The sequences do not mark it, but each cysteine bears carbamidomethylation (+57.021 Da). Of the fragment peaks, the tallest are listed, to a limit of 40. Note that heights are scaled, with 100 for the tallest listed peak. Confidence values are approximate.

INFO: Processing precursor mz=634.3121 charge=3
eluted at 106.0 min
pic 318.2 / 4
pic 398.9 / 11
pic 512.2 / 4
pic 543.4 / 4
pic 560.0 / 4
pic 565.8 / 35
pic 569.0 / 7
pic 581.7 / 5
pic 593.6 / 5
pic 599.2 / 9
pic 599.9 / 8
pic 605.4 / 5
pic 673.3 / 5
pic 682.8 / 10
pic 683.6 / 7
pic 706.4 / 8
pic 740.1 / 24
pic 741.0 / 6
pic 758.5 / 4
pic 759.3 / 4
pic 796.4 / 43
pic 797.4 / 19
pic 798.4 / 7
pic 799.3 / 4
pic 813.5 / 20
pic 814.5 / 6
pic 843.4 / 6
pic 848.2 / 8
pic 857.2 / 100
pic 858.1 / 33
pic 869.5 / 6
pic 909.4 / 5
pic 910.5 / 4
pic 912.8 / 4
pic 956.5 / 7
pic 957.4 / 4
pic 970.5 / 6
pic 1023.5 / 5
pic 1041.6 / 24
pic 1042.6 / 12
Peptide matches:
- STSFNVQDLLPDHEYK[+8.0142] - 99%
Mods: a heavy SILAC label on K16 | Formula: C78[13C]6H125N19[15N]2O29 | Precursor mass error: +2.7 ppm | Cleavages seen: 7 of 15 | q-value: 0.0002 | Protein's organism: Homo sapiens | Neutral mass: 1899.914 Da | Residues whose order the peaks leave open: S1-T2, V6-L9, P11-E14, Y15-K16
Labelled peaks: {"318.2": "y2", "796.4": "y6", "398.9": "y6^2", "909.4": "y7", "682.8": "y11^2", "740.1": "y12^2", "813.5": "y13^2", "857.2": "y14^2", "565.8": "y14-H2O^3", "797.4": "y6 M+1"}

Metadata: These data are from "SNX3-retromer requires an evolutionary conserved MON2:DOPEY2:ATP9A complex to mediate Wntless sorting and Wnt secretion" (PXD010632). Source organism: Homo sapiens. Peptides were generated by digestion with trypsin. Tandem mass spectra were obtained on LTQ Orbitrap Velos by means of CID fragmentation. MS2 resolution: low (0.5 m/z tolerance).